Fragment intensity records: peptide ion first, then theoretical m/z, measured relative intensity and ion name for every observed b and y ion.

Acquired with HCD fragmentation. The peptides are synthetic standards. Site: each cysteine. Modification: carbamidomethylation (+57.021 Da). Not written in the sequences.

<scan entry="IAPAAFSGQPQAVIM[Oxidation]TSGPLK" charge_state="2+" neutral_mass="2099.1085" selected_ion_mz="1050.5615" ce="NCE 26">
<mass>147.1128 185.1284 260.1969 282.1812 353.2183 357.2496 414.2711 424.2554 501.3031 571.3239 602.3508 629.3472 658.3559 715.3774 749.3862 765.4033 838.9374 843.4359 862.4703 874.4560 940.4887 958.5009 961.5387 994.0195 1032.5758 1068.5472 1139.5844 1160.6344 1238.6528 1257.6871 1351.7368 1385.7457 1442.7672 1498.7722 1529.7992 1676.8677 1747.9048 1818.9419 1915.9946</mass>
<intensity>1 3 1 4 9 3 7 19 6 18 7 5 8 5 12 1 3 38 15 3 1 90 9 6 7 1 2 3 3 100 2 5 17 1 21 12 4 1 1</intensity>
<label>"y1" "b2" "y2" "b3" "b4" "y3" "y4" "b5" "y5" "b6" "y6" "y12(2+)" "b7" "b8" "y7" "y15(2+)" "y16(2+)" "b9" "y8" "y17(2+)" "b10" "y19(2+)" "y9" "y20(2+)" "y10" "b11" "b12" "y11" "b13" "y12" "b14" "y13" "y14" "b15" "y15" "y16" "y17" "y18" "y19"</label>
</scan>

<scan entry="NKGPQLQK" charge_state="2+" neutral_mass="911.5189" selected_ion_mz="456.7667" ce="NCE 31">
<mass>147.1128 243.1452 275.1714 300.1666 319.6847 388.2554 399.7452 516.3140 525.2780 613.3668 638.3621 670.3882 766.4206 798.4832</mass>
<intensity>21 11 9 6 1 10 18 1 5 24 6 100 4 1</intensity>
<label>"y1" "b2" "y2" "b3" "b6(2+)" "y3" "y7(2+)" "y4" "b5" "y5" "b6" "y6" "b7" "y7"</label>
</scan>

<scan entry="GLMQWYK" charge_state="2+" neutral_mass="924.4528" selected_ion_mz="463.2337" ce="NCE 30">
<mass>147.1128 171.1128 302.1533 310.1761 312.6606 378.1809 430.2119 434.7229 496.2554 616.2912 624.3140 755.3545 779.3545</mass>
<intensity>16 23 3 23 1 11 1 2 39 1 30 100 1</intensity>
<label>"y1" "b2" "b3" "y2" "y4(2+)" "y5(2+)" "b4" "y6(2+)" "y3" "b5" "y4" "y5" "b6"</label>
</scan>

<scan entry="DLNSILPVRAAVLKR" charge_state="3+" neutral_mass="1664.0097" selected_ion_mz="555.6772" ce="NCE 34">
<mass>175.1190 229.1183 303.2139 343.1612 407.2745 416.2980 430.1932 505.3351 515.3664 543.2773 561.8771 618.4191 656.3614 661.9352 718.9567 775.4987</mass>
<intensity>29 28 1 8 1 1 4 50 1 2 65 42 3 51 100 2</intensity>
<label>"y1" "b2" "y2" "b3" "y7(2+)" "y3" "b4" "y9(2+)" "y4" "b5" "y10(2+)" "y11(2+)" "b6" "y12(2+)" "y13(2+)" "y14(2+)"</label>
</scan>

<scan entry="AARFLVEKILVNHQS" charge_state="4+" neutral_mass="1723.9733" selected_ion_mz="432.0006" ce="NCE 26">
<mass>106.0499 143.0815 150.0949 223.6292 234.1084 280.1712 299.1826 329.7054 371.1674 389.5558 446.2510 458.2742 469.7745 485.2103 497.9647 514.8162 528.3070 534.2958 540.6509 551.9860 559.3351 571.3582 583.8300 584.2787 640.3721 658.4035 677.9139 697.3628 746.4434 787.4461 810.4468 915.5411 938.5418</mass>
<intensity>91 7 2 3 14 21 18 3 18 9 32 7 22 73 6 59 19 64 9 61 100 49 85 17 8 17 3 34 7 16 25 8 6</intensity>
<label>"y1" "b2" "b3(2+)" "b4(2+)" "y2" "b5(2+)" "b3" "b6(2+)" "y3" "y10(3+)" "b4" "b8(2+)" "y8(2+)" "y4" "b13(3+)" "b9(2+)" "y13(3+)" "y9(2+)" "b14(3+)" "y14(3+)" "b5" "b10(2+)" "y10(2+)" "y5" "y11(2+)" "b6" "b12(2+)" "y6" "b13(2+)" "b7" "y7" "b8" "y8"</label>
</scan>

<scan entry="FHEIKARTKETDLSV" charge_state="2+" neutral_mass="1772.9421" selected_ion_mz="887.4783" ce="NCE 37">
<mass>205.1183 285.1346 414.1772 655.3562 728.8808 1119.6005 1247.6954 1360.7794 1489.8220</mass>
<intensity>9 100 71 17 14 8 18 13 14</intensity>
<label>"y2" "b2" "b3" "b5" "b12(2+)" "y10" "y11" "y12" "y13"</label>
</scan>

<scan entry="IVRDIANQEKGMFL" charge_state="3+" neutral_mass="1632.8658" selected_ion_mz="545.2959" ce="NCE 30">
<mass>132.1019 213.1598 242.6475 279.1703 369.2609 391.7296 455.7589 484.2878 520.2802 584.3276 595.3272 597.3719 612.8384 668.4090 678.3586 711.3639 724.3698 751.8928 782.4519 852.4284 910.5105 966.4713 1039.5531</mass>
<intensity>100 5 4 40 2 7 7 20 3 4 21 30 44 48 44 6 18 13 27 5 12 4 27</intensity>
<label>"y1" "b2" "b4(2+)" "y2" "b3" "b7(2+)" "b8(2+)" "b4" "b9(2+)" "b10(2+)" "y5" "b5" "b11(2+)" "b6" "b12(2+)" "y12(2+)" "y6" "b13(2+)" "b7" "y7" "b8" "y8" "b9"</label>
</scan>

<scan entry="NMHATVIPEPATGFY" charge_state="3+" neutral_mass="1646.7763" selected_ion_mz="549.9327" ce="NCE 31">
<mass>182.0812 329.1496 383.1496 454.1867 555.2344 654.3028 655.3086 733.8585 767.3740 767.3868 881.4039 993.4822 994.4880</mass>
<intensity>89 14 21 18 38 100 40 4 48 48 6 12 14</intensity>
<label>"y1" "y2" "b3" "b4" "b5" "b6" "y6" "b14(2+)" "y14(2+)" "b7" "y8" "b9" "y9"</label>
</scan>

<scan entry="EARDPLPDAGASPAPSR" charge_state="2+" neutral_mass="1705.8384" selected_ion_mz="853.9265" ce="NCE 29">
<mass>175.1190 201.0870 357.1881 472.2150 527.2936 682.3519 742.3842 789.4052 813.4213 894.4316 1025.5011 1235.6378 1350.6648</mass>
<intensity>11 7 9 72 8 7 7 76 100 66 28 89 8</intensity>
<label>"y1" "b2" "b3" "b4" "y5" "b6" "y8" "y16(2+)" "y9" "b8" "y11" "y13" "y14"</label>
</scan>

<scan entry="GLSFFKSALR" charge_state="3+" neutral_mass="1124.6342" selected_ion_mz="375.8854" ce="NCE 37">
<mass>171.1128 175.1190 287.6872 288.2030 359.2401 361.2214 434.7556 446.2722 478.2716 574.3671 721.4355 868.5040</mass>
<intensity>13 56 6 9 14 5 1 100 2 65 53 1</intensity>
<label>"b2" "y1" "y5(2+)" "y2" "y3" "y6(2+)" "y7(2+)" "y4" "y8(2+)" "y5" "y6" "y7"</label>
</scan>

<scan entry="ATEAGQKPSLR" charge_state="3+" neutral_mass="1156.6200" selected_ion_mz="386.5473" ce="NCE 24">
<mass>173.0921 175.1190 236.6475 393.2350 428.7536 472.2878 493.2749 543.7988 600.3828</mass>
<intensity>20 6 5 34 62 52 100 58 12</intensity>
<label>"b2" "y1" "y4(2+)" "y7(2+)" "y8(2+)" "y4" "y9(2+)" "y10(2+)" "y5"</label>
</scan>

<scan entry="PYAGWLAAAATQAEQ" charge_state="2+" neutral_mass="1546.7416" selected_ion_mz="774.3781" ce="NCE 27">
<mass>147.0764 261.1234 276.1190 332.1605 347.1561 389.1819 475.2147 575.2612 576.2624 647.2995 688.3453 718.3366 759.3824 789.3737 830.4196 860.4108 901.4567 972.4938 973.4949 1073.5415 1201.6000 1272.6372 1401.6797</mass>
<intensity>100 8 23 10 24 9 15 24 23 16 29 15 31 9 39 6 33 26 11 9 9 14 15</intensity>
<label>"y1" "b2" "y2" "b3" "y3" "b4" "y4" "b5" "y5" "y6" "b6" "y7" "b7" "y8" "b8" "y9" "b9" "b10" "y10" "b11" "b12" "b13" "b14"</label>
</scan>

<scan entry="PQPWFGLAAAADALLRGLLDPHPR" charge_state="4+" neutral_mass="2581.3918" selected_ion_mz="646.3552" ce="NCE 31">
<mass>175.1190 226.1186 253.6453 272.1717 311.1588 409.2306 453.2736 491.6159 506.2834 509.2507 515.2950 530.8041 538.9740 562.6530 586.3321 587.3462 621.3104 643.8882 656.3191 679.4068 713.3406 734.3944 736.9202 772.4388 786.4341 807.9573 826.4246 843.4759 868.4676 878.9945 897.4617 904.4999 935.5365 964.0472 968.4988 1037.5814 1039.0651</mass>
<intensity>1 29 32 7 1 2 1 1 100 4 4 1 9 5 5 6 3 7 5 16 42 2 37 58 19 64 28 50 2 34 15 2 3 7 8 9 6</intensity>
<label>"y1" "b2" "y4(2+)" "y2" "y5(2+)" "y3" "y12(3+)" "y13(3+)" "y4" "b4" "y14(3+)" "y9(2+)" "y15(3+)" "y16(3+)" "y17(3+)" "y10(2+)" "y5" "y11(2+)" "b5" "y12(2+)" "b6" "y6" "y13(2+)" "y14(2+)" "y22(3+)" "y15(2+)" "b7" "y16(2+)" "b17(2+)" "y17(2+)" "b8" "y8" "y18(2+)" "y19(2+)" "b9" "y20(2+)" "b20(2+)"</label>
</scan>

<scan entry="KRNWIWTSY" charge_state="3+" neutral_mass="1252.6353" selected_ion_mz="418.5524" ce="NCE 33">
<mass>182.0812 269.1132 285.2033 293.1664 349.7085 399.2463 442.7481 493.2720 536.7880 585.3256 698.4097 884.4890</mass>
<intensity>100 17 2 3 6 4 2 9 5 11 24 4</intensity>
<label>"y1" "y2" "b2" "b4(2+)" "b5(2+)" "b3" "b6(2+)" "b7(2+)" "b8(2+)" "b4" "b5" "b6"</label>
</scan>